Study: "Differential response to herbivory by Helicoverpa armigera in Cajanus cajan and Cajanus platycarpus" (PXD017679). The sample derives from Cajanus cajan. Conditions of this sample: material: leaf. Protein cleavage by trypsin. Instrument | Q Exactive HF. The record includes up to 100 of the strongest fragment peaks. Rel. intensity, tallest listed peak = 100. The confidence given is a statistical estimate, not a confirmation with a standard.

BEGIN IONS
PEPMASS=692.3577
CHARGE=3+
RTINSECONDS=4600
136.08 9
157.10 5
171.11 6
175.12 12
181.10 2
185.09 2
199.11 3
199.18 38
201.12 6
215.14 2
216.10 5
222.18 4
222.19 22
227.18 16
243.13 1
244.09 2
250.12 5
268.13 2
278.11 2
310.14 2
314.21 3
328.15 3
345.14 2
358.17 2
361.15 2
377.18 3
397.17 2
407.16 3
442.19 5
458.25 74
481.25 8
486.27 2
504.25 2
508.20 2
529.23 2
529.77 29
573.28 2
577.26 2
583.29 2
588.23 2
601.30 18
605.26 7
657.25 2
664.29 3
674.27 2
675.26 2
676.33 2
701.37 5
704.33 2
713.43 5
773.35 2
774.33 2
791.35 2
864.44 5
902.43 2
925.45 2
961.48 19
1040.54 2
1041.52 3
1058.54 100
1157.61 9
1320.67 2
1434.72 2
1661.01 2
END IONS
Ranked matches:
1. LLSPTENYVPPYKDPWR (0.99)
Modifications: none | Chemical formula: C98H143N23O27 | Error: -0.5 ppm | Share of listed intensity explained: 86% | Bonds covered: 12 of 16 | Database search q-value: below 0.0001 | Protein: PsbP C-terminal domain-containing protein (KK1_044990, A0A151QUT0) | Organism: Cajanus cajan | Order taken from the database: P4-E6, P15-W16
Annotation:
136.08 → immonium Y
157.10 → int SP-CO
171.11 → int PT-CO
175.12 → y1
181.10 → int PT-H2O
185.09 → int SP
199.11 → int PT
199.18 → a2
201.12 → int LS
216.10 → int EN-CO
227.18 → b2
244.09 → int EN
250.12 → int NY-CO
278.11 → int NY
310.14 → int PTE-H2O
314.21 → b3
328.15 → int PTE
345.14 → int TEN
358.17 → int PPY
377.18 → int NYV
407.16 → int ENY
442.19 → int PTEN
458.25 → y3
481.25 → y7^2
486.27 → int PPYK
504.25 → int PYKD
508.20 → int TENY
529.77 → y8^2
573.28 → y4
601.30 → int PPYKD
605.26 → int PTENY
701.37 → y5
704.33 → int PTENYV
864.44 → y6
961.48 → y7
1040.54 → y8-H2O
1041.52 → y8-NH3
1058.54 → y8
1157.61 → y9
1320.67 → y10
1434.72 → y11